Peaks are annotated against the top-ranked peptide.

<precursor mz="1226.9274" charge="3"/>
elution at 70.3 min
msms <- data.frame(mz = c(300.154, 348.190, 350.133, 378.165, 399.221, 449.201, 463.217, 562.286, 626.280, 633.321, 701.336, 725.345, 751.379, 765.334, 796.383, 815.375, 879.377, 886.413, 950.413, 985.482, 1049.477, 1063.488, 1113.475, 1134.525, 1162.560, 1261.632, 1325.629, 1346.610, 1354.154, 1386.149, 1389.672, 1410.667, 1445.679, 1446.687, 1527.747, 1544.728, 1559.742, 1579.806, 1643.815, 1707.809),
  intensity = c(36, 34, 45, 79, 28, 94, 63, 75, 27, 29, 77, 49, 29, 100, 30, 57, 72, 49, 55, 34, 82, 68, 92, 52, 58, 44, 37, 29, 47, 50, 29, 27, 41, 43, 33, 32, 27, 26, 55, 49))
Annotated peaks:
- y6, 765.334
- y7, 879.377
- y8, 950.413
- y9, 1113.475
- y11, 1325.629
- y15, 1707.809
- b3, 378.165
- b4, 449.201
- b5, 562.286
- b6, 725.345
- y6-CH4SO, 701.336
- y7-CH4SO, 815.375
- y8-CH4SO, 886.413
- y9-CH4SO, 1049.477
- y10-CH4SO, 1162.560
- y11-CH4SO, 1261.632
- y15-CH4SO, 1643.815
- int. DAI, 300.154
- int. AIY, 348.190
- int. YDA, 350.133
- int. YDAI, 463.217
Suggested sequence: VYDAIYIAPLESYKTEDPDAVVIYANPAQM[+15.9949]M[+15.9949]R - fairly confident, 90%
Mods: oxidation on M30 and oxidation on M31
Error: -0.8 ppm
Explained intensity: 66%
Bond coverage: 10 of 31
Residues the ladder does not order: V1-D3, I7-D17, P18-V21, V22-I23, P27-R32

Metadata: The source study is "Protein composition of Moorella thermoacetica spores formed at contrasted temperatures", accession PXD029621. The sample was obtained from Moorella thermoacetica ATCC 39073. The study asks how sporulation temperature affects the structure and protein composition of Moorella thermoacetica spores. Spores were produced at the optimal (55 °C) or low-limit (45 °C) temperature, and total spore protein extracts were compared by label-free shotgun proteomics on three biological replicates per temperature. Cleaved with trypsin. Instrument: Exactive Plus, HCD.